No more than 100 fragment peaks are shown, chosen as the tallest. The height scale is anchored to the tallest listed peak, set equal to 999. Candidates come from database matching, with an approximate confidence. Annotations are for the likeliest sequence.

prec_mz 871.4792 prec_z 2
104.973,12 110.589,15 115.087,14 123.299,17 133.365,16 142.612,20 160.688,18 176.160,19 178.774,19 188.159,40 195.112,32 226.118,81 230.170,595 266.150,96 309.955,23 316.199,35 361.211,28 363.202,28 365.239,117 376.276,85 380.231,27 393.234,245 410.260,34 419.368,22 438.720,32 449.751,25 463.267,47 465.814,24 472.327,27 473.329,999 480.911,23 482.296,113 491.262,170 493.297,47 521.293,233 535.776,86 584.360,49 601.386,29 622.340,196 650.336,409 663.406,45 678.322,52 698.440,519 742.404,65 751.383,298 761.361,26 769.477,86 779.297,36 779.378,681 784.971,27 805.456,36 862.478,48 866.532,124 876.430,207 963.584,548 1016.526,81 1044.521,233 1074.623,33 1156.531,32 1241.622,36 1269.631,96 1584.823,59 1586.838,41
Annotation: 376.276 [y1 +K(+229.16)] | 473.329 [y2 +P] | 601.386 [y3 +Q] | 698.440 [y4 +P] | 769.477 [y5 +A] | 866.532 [y6 +P] | 963.584 [y7 +P] | 482.296 [y7^2+] | 393.234 [b1 +(+229.16)-Y] | 521.293 [b2 +Q] | 650.336 [b3 +E] | 779.378 [b4 +E] | 876.430 [b5 +P] | 1044.521 [b7 +PA] | 1269.631 [b9 +PQ] | 584.360 [y3-NH3] | 1074.623 [y8-H2O] | 761.361 [b4-H2O] | 365.239 [a1] | 493.297 [a2] | 622.340 [a3] | 751.383 [a4] | 1016.526 [a7] | 862.478 [precursor-H2O^2+] | 195.112 [PP internal] | 226.118 [PQ internal] | 266.150 [PPA internal] | 363.202 [PPAP internal] | 491.262 [PPAPQ internal] | 230.170 [cleaved tag]
Candidate peptides:
1. (+229.16)-YQEEPPAPQPK(+229.16) 0.99
Monoisotopic mass: 1740.9452 Da
Share of listed intensity explained: 86%
Residues the ladder does not order: none

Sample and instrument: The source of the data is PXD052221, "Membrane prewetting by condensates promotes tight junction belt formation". Biological source: Canis lupus familiaris. Sample conditions: strain: MDCK-II. The proteins underwent trypsin digestion. The experiment used Orbitrap Fusion Lumos as its mass spectrometer.